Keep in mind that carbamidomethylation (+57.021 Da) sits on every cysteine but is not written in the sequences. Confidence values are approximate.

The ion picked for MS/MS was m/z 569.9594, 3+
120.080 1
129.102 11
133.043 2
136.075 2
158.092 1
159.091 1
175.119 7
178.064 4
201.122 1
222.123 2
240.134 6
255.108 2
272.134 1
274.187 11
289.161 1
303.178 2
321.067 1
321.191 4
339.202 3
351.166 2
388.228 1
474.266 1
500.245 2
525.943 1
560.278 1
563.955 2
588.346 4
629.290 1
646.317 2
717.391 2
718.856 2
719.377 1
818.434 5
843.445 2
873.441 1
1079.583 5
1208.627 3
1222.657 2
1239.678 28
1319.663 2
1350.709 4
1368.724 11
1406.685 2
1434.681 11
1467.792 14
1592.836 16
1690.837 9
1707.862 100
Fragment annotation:
ion	m/z
y(1) +R	175.119
y(2) +V	274.187
y(4) +AE	474.266
y(9)	1079.583
y(10) +E	1208.627
y(13) +RLD	1592.836
b(2) +DR	272.134
b(4) +LD	500.245
b(5) +E	629.290
b(12)	1434.681
y(1)-NH3	158.092
b(2)-NH3	255.108
a(12)	1406.685
p-H2O(3+)	563.955
p	1707.862
Peptide call: DRLDEVKEQVAEVR plus a sodium ion in place of a proton (+21.982 Da), site not determined, good, 90%
Species: Homo sapiens
Precursor neutral mass: 1706.856 Da

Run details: The origin of the sample is Homo sapiens. Experimental condition: material: cerebrospinal fluid. For digestion, trypsin was used. Spectra were acquired on Q Exactive. Peaks come from MaxQuant's processed lists, in which most multiply charged fragments are given as 1+.